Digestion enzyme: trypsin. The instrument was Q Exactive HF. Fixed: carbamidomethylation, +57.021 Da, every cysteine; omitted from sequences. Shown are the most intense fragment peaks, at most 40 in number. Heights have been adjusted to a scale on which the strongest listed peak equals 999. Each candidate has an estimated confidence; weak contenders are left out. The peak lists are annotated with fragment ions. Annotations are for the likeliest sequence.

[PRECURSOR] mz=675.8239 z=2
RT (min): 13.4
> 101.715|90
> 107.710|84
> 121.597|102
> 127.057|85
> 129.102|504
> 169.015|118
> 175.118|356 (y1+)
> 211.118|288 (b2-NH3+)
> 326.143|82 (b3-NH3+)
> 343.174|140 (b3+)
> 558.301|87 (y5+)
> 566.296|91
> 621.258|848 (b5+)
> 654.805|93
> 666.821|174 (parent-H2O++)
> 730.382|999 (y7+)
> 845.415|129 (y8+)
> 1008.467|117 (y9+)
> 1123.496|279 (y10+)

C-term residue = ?
Arginine, written R.

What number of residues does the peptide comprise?
The peptide is 12 residues long.

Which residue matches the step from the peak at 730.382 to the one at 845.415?
Peak-to-peak difference 115.033; matches aspartate (D), residue mass 115.027.

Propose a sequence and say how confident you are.
ARDYDATGPQTR, probability 0.99

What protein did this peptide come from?
RuvB-like helicase (100122898, A0A7M7H228), residues 216 to 227.